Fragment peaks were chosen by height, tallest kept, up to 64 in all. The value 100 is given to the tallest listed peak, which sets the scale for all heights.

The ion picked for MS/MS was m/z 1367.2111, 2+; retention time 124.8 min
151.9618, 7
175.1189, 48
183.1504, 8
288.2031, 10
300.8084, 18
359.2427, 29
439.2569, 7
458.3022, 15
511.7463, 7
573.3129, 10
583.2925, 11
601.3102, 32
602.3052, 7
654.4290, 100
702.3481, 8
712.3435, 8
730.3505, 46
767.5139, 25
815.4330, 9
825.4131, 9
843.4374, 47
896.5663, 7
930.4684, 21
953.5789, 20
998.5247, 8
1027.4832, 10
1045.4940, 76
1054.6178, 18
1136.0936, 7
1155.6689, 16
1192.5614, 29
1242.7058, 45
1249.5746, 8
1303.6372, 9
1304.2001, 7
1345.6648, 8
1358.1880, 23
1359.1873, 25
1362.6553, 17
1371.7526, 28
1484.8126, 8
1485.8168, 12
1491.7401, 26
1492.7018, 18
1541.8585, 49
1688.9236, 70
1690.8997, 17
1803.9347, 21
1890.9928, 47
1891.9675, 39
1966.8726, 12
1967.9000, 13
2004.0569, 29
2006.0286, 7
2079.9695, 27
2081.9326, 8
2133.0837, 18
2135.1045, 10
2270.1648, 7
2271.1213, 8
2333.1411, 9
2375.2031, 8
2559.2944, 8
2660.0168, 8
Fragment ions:
y1 +R	175.1189
y2 +I	288.2031
y3 +A	359.2427
y4 +V	458.3022
y6 +PV	654.4290
y7 +I	767.5139
y8 +E	896.5663
y9 +G	953.5789
y10 +T	1054.6178
y11 +T	1155.6689
y12 +S	1242.7058
y13 +E	1371.7526
y14 +L	1484.8126
y15 +G	1541.8585
y16 +F	1688.9236
y17 +D	1803.9347
y18 +S	1890.9928
y19 +L	2004.0569
y20 +E	2133.0837
y21 +H	2270.1648
b5	601.3102
b6 +E	730.3505
b7 +L	843.4374
b8 +S	930.4684
b9 +D	1045.4940
b10 +F	1192.5614
b11 +G	1249.5746
b12 +L	1362.6553
b13 +E	1491.7401
b18	1966.8726
b19 +I	2079.9695
b22 +PVV	2375.2031
b24 +AI	2559.2944
b5-H2O	583.2925
b6-H2O	712.3435
b7-H2O	825.4131
b9-H2O	1027.4832
b12-NH3	1345.6648
a5	573.3129
prec-H2O++	1358.1880
int EIPV	439.2569
y14 isotope	1485.8168
Match: KTFSHELSDFGLESTTGEIPVVAIR
How sure: 0.99
PTMs: none; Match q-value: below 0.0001; From protein: Protein disulfide-isomerase A3 (Pdia3, P11598); Observed mass: 2732.408 Da

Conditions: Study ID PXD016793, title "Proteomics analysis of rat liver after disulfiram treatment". The sample under study is from Rattus norvegicus. The sample: strain: Sprague-Dawley; material: liver; treatment: disulfiram; dose: 100 mg/kg body weight; medium: standard diet; time: 12 weeks. Proteins were proteolysed with trypsin. Setup: Q Exactive, HCD.